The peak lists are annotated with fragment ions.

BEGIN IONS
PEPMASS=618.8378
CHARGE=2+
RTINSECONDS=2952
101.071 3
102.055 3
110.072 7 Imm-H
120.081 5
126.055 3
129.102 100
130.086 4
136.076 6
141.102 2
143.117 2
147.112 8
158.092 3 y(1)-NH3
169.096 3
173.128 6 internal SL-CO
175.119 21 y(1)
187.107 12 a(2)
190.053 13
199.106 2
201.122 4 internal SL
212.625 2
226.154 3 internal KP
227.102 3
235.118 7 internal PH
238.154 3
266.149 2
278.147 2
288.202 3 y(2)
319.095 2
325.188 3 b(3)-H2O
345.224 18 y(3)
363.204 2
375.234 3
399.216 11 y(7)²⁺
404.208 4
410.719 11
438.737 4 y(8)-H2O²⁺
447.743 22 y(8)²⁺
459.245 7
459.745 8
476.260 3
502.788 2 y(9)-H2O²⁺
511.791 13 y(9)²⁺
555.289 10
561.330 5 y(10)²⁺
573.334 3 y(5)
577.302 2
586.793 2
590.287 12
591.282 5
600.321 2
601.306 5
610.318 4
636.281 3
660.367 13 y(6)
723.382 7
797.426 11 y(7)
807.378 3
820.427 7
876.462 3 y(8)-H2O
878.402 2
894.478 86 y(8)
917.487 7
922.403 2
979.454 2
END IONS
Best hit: DVKPHSLDGLR
Confidence: 99%
Mods: none
Monoisotopic mass: 1235.6622 Da
Precursor error: -1.0 ppm
Explained intensity: 48%
Neutral mass: 1235.661 Da

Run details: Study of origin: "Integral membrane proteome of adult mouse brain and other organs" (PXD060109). Organism(s): Mus musculus. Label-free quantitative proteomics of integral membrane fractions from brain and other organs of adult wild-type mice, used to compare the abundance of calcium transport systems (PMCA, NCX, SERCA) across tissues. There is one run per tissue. The sample: genotype: wild type; material: intestine; extract: integral membrane fraction (carbonate-extracted); time: adult. enzyme=trypsin.